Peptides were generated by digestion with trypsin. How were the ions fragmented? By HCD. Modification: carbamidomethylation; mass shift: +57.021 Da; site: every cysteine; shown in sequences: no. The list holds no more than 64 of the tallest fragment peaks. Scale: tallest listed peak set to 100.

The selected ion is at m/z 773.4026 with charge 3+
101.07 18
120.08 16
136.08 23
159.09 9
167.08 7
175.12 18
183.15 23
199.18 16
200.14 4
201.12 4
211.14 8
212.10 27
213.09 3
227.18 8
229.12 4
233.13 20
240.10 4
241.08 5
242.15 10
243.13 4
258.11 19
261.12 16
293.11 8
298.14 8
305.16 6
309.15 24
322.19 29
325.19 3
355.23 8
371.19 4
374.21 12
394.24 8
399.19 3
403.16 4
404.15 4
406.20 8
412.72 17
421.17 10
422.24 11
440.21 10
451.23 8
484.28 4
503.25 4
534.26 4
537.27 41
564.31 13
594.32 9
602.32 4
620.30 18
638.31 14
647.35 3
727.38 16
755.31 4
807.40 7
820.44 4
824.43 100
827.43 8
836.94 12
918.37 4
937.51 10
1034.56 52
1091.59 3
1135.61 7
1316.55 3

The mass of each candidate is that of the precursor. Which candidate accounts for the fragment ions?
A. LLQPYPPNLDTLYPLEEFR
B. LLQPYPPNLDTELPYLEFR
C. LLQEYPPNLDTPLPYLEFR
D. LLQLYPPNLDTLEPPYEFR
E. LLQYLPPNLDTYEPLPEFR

The answer is LLQEYPPNLDTPLPYLEFR, option C. The b and y ions that match come to 5 for A, 10 for B, 13 for C, 5 for D and 5 for E.

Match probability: 90%
Explained peaks:
Imm-Q	101.07
Imm-F	120.08
Imm-Y	136.08
y1	175.12
PL-CO internal	183.15
a2	199.18
LD-CO internal	201.12
PL internal	211.14
PN internal	212.10
b2	227.18
LD internal	229.12
YP-CO internal	233.13
QE-H2O internal	240.10
LQ internal	242.15
LE internal	243.13
QE internal	258.11
YP internal	261.12
EY internal	293.11
y2-NH3	305.16
PPN internal	309.15
y2	322.19
PNL internal	325.19
b3	355.23
LQE internal	371.19
LPY internal	374.21
QEY-H2O internal	403.16
YLE internal	406.20
y6++	412.72
QEY internal	421.17
PPNL internal	422.24
PNLD internal	440.21
y3	451.23
b4	484.28
PYLE internal	503.25
LQEY internal	534.26
PPNLD internal	537.27
y4	564.31
PPNLDT internal	638.31
y5	727.38
y6-NH3	807.40
y6	824.43
y14-H2O++	827.43
y7	937.51
y8	1034.56
y9	1135.61